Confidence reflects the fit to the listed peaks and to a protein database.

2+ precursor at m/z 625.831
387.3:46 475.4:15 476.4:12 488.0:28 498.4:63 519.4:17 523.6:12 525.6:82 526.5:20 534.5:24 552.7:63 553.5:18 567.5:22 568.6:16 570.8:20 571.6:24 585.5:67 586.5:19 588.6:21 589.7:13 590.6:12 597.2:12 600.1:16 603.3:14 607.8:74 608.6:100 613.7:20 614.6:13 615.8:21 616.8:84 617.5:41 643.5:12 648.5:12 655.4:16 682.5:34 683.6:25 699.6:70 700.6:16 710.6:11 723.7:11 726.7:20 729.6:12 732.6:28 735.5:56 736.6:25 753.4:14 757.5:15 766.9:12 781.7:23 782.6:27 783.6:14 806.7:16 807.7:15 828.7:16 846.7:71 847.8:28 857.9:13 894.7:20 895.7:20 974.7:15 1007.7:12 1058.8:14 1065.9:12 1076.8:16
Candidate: EFQFNSPILR
Probability correct: 0.99
Formula: C58H87N15O16; Theoretical neutral mass: 1249.6455 Da; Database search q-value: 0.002; Precursor neutral mass: 1249.647 Da
Peaks accounted for: 387.3: b3-H2O, 488.0: y8++, 498.4: y4, 534.5: b4-H2O, 567.5: y5-H2O, 585.5: y5, 586.5: y5 iso1, 616.8: precursor-H2O++, 648.5: b5-H2O, 699.6: y6, 700.6: y6 iso1, 735.5: b6-H2O, 736.6: b6-H2O iso1, 753.4: b6, 828.7: y7-H2O, 846.7: y7, 847.8: y7 iso1, 974.7: y8, 1058.8: b9-H2O, 1076.8: b9

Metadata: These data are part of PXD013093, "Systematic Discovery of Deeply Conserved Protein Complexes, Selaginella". Taxonomy: Selaginella moellendorffii. The sample: run type: fraction series; material: green tissue; extract: native protein extract, size exclusion chromatography; fraction: SEC fraction 20. Cleavage enzyme: trypsin. Tandem mass spectra were obtained on Orbitrap Fusion Lumos. Fragments were measured at unit resolution, so match them within 0.5 m/z.